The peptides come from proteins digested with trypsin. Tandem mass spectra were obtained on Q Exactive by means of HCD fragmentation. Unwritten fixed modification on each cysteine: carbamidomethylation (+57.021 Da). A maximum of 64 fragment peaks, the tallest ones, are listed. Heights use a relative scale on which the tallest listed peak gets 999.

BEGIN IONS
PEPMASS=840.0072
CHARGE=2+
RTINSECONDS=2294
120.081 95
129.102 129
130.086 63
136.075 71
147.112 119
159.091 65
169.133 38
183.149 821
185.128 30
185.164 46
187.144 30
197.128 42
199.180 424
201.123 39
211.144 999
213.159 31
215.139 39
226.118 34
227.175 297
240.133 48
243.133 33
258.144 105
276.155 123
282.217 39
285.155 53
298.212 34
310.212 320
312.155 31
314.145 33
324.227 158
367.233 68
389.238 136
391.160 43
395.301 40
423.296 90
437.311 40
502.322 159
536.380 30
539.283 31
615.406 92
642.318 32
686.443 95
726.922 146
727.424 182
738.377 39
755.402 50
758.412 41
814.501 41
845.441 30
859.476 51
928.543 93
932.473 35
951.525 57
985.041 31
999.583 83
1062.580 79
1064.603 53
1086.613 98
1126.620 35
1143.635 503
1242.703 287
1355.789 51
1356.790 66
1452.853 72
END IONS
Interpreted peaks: y1 at 147.112; y2 at 276.155; y3 at 389.238; y4 at 502.322; y5 at 615.406; y6 at 686.443; y7 at 814.501; y8 at 928.543; y9 at 999.583; y10 at 1086.613; y11 at 1143.635; y12 at 1242.703; y13 at 1355.789; y14^2 at 726.922; b2 at 227.175; b3 at 324.227; b4 at 437.311; b5 at 536.380; b11 at 1064.603; y1-H2O at 129.102; y1-NH3 at 130.086; y2-H2O at 258.144; a2 at 199.180; internal-LP-CO at 183.149; internal-AL at 185.128; internal-LV-CO at 185.164; internal-LP at 211.144; internal-LV at 213.159; internal-LE-CO at 215.139; internal-LE at 243.133; internal-ALL at 298.212; internal-PLV at 310.212; internal-ANQ at 314.145; internal-PLVG at 367.233; internal-LPLV at 423.296; y14^2 iso1 at 727.424; y13 iso1 at 1356.790
Assignment: ILPLVGSANQALLLEK
Confidence in the match: firm
Also possible: none
Mass error: -1.8 ppm
Explained intensity: 83%
Species: Coprothermobacter proteolyticus
Measured neutral mass: 1678.000 Da
Residues the ladder does not order: none